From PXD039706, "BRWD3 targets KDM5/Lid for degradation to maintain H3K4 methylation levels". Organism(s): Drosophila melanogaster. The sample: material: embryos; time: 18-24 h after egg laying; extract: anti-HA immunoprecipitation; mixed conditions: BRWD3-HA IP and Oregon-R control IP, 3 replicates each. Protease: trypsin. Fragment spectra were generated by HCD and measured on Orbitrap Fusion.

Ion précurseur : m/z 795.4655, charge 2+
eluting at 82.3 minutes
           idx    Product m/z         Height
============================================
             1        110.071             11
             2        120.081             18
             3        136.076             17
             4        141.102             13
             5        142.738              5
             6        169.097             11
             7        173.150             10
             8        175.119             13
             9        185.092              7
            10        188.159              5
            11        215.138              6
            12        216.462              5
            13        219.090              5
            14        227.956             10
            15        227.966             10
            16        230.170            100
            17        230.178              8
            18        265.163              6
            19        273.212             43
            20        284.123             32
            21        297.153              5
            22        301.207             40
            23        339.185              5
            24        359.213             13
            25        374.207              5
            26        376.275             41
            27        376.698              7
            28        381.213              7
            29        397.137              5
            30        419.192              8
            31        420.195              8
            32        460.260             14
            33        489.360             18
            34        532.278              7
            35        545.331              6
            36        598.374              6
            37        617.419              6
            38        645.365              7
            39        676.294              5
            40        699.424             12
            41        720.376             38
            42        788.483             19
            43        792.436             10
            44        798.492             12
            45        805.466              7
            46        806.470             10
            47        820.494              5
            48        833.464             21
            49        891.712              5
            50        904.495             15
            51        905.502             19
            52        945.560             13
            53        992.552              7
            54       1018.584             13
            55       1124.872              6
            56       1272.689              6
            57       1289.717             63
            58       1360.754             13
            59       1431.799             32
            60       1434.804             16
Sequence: [TMT6plex]-APSLTVFLTGGAAR (high)
Modifications: a TMT 6/10/11-plex tag on the N-terminus
Chemical formula: C69[13C]4H121N18[15N]O20
Calculated monoisotopic mass: 1588.9140 Da
Precursor mass error: +1.5 ppm
Intensity explained: 40%
Cleavages seen: 7 of 13
Neutral mass: 1588.916 Da
Residues whose order the peaks leave open: P2-L4, T9-A13
Identified fragments: 175.12 (y1) | 532.28 (y6) | 645.37 (y7) | 792.44 (y8) | 992.55 (y10) | 1289.72 (y13) | 301.21 (b1) | 598.37 (b4) | 699.42 (b5) | 798.49 (b6) | 945.56 (b7) | 1272.69 (y13-NH3) | 273.21 (a1) | 120.08 (immonium F) | 230.17 (tag ion)